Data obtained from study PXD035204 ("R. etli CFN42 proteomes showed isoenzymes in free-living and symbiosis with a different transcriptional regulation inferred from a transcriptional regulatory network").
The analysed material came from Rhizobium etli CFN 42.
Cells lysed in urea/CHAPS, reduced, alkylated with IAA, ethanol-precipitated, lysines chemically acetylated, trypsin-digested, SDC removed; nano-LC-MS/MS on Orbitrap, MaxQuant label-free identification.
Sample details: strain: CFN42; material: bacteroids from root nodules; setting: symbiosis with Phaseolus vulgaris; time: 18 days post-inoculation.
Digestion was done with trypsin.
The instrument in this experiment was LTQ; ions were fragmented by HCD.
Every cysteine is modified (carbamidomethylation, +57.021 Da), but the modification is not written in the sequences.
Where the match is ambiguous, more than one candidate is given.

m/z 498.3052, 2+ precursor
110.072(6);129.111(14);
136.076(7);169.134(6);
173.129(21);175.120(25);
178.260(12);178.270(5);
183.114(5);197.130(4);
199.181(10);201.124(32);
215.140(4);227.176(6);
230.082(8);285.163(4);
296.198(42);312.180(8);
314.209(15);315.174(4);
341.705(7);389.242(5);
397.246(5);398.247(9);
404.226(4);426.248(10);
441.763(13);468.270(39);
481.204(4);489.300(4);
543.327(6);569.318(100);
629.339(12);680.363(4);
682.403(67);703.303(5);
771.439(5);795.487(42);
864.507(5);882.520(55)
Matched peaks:
- y1 +R, 175.120
- y2 +H, 312.180
- y4 +GV, 468.270
- y5 +T, 569.318
- y5++, 285.163
- y6 +L, 682.403
- y6++, 341.705
- y7 +L, 795.487
- y7++, 398.247
- y8 +S, 882.520
- y8++, 441.763
- b2 +IS, 201.124
- b3 +L, 314.209
- y7-H2O++, 389.242
- y8-H2O, 864.507
- b2-H2O, 183.114
- b3-H2O, 296.198
- a2, 173.129
- p-H2O++, 489.300
- int LT-H2O, 197.130
- int LL-CO, 199.181
- int LT, 215.140
- int LL, 227.176
- imm(H), 110.072
ID: ISLLTGVHR - 99%
Formula: C44H78N14O12
Precursor error: +3.5 ppm
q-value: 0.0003
Source protein: Hypothetical conserved protein (RHE_PF00175, Q2JZC0)
Protein positions: 78-86
Precursor neutral mass: 994.596 Da
Order not fixed by the main ion series: G6-V7